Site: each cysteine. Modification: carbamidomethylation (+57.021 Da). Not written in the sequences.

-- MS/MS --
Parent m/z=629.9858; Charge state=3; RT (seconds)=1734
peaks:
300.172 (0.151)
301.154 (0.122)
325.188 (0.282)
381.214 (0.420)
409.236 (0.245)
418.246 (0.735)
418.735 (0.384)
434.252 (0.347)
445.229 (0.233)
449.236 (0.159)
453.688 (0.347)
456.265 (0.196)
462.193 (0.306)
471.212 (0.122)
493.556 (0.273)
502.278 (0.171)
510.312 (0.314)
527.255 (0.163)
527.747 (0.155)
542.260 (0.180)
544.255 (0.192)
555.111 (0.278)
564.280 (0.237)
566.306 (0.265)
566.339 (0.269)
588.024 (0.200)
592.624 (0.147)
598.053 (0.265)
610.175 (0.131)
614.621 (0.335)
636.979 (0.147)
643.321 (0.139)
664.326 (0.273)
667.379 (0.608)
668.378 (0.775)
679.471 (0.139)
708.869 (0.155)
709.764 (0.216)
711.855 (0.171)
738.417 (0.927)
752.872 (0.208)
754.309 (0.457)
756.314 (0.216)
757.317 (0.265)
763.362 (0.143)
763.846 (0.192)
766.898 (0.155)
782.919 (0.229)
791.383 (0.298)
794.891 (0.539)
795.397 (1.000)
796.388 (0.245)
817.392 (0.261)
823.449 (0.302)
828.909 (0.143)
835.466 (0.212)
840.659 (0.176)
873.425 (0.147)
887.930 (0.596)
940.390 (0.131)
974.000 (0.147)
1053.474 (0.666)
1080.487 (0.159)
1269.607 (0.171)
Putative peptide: LWGDRYFDPATGKFSK, probability 99%
Modifications: none; Precursor error: +2.1 ppm; Bonds covered: 8 of 15; Measured neutral mass: 1886.936 Da
Annotated peaks:
  381.214 y3 +FSK
  667.379 y6 +TGK
  738.417 y7 +A
  835.466 y8 +P
  708.869 y12(2+)
  794.891 y14(2+) +GD
  887.930 y15(2+) +W
  300.172 b2 +LW
  791.383 b6
  1053.474 b8 +FD
  325.188 y6-H2O(2+)
  409.236 y8-H2O(2+)
  795.397 y14(2+)+i

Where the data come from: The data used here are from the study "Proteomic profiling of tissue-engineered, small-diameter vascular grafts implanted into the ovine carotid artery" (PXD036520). Sample: Ovis aries. Proteomic profiling of biodegradable small-diameter tissue-engineered vascular grafts explanted from the sheep carotid artery after long-term implantation, to find molecular signatures of graft remodelling or failure. Grafts are compared with intact contralateral carotid arteries from the same animals. Protease used: trypsin. Recorded on timsTOF Pro.